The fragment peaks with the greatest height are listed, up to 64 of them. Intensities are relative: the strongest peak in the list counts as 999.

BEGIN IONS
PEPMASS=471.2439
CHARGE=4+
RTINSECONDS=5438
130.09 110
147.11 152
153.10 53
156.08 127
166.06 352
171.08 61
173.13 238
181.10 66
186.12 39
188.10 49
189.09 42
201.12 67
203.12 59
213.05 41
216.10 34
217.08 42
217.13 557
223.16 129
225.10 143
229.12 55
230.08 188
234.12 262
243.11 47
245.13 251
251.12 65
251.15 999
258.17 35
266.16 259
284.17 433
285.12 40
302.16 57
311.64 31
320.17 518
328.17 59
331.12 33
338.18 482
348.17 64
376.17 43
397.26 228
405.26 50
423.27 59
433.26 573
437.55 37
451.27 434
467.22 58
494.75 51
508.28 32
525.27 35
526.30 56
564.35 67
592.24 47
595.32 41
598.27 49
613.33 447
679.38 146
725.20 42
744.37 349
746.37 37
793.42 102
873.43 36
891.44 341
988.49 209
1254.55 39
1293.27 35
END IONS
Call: IHSIIDNTPFMSEIHK, probability 99%
Modified residues: none
Error: +0.5 ppm
Backbone bonds with an ion: 14 of 15
Protein match: Serine/threonine-protein kinase CtkA (ctkA, Q9ZKJ5)
Organism: Helicobacter pylori
Precursor neutral mass: 1880.946 Da
Residues whose order the peaks leave open: I1-H2
Peak labels:
y1-NH3	130.09
y1	147.11
internal SI-CO	173.13
internal NT-CO	188.10
internal SE-CO	189.09
internal SI	201.12
internal NT	216.10
internal SE	217.08
b4-H2O 2+	217.13
a2	223.16
internal HS	225.10
internal ID	229.12
internal DN	230.08
internal PF	245.13
b2	251.15
y2-H2O	266.16
y2	284.17
b3-H2O	320.17
internal DNT	331.12
b3	338.18
internal PFM	376.17
y3	397.26
a4	423.27
b4-H2O	433.26
b4	451.27
internal SEIH	467.22
y8 2+	494.75
y4-H2O	508.28
y4	526.30
b5	564.35
internal PFMSE	592.24
y5-H2O	595.32
y5	613.33
b6	679.38
y6	744.37
b7	793.42
y7-H2O	873.43
y7	891.44
y8	988.49

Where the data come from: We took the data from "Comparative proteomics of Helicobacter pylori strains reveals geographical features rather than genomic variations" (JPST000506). Sample details: organism: Helicobacter pylori. The digest was prepared with trypsin.